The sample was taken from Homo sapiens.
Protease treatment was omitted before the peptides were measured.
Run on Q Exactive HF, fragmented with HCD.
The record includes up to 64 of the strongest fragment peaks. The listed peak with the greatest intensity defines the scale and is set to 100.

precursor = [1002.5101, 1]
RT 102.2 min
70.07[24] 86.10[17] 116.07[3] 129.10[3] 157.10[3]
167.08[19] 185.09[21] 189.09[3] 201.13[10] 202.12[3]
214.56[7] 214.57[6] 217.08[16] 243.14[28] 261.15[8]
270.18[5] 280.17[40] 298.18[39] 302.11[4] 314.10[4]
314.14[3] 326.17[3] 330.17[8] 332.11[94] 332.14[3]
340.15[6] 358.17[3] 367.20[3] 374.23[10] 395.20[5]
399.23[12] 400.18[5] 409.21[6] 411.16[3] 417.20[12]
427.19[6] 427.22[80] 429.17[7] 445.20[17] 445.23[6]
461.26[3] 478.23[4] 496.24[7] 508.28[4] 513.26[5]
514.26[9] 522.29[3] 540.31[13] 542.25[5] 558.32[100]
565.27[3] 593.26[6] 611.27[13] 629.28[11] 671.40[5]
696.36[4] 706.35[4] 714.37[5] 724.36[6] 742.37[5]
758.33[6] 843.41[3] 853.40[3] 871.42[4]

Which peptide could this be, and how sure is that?
SEDLPSLEL
ID confidence: firm, 99%
Other possibilities: none close

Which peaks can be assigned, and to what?
558.32	y_5
332.11	b_3
427.22	int(PSLE)
280.17	int(LPS-H2O)
298.18	int(LPS)
243.14	y_2-H2O
70.07	imm P
185.09	int(PS)
167.08	int(PS-H2O)
445.20	b_4
86.10	imm L/I
217.08	b_2
540.31	y_5-H2O
611.27	b_6-H2O
417.20	a_4
629.28	b_6
201.13	int(SL)
374.23	y_3
514.26	a_5
261.15	y_2
330.17	int(SLE)
427.19	b_4-H2O
724.36	b_7-H2O
340.15	int(EDL-H2O)
714.37	a_7
671.40	y_6
542.25	b_5
742.37	b_7
871.42	b_8
189.09	a_2
461.26	y_4
358.17	int(EDL)
843.41	a_8
853.40	b_8-H2O
157.10	int(PS-CO)
326.17	int(DLP)

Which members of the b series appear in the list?
b2, b3, b4, b5, b6, b7 and b8.

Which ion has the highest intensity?
That peak, m/z 558.32, is y_5: the last 5 residues (PSLEL), charge 1+.

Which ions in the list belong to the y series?
y2, y3, y4, y5 and y6.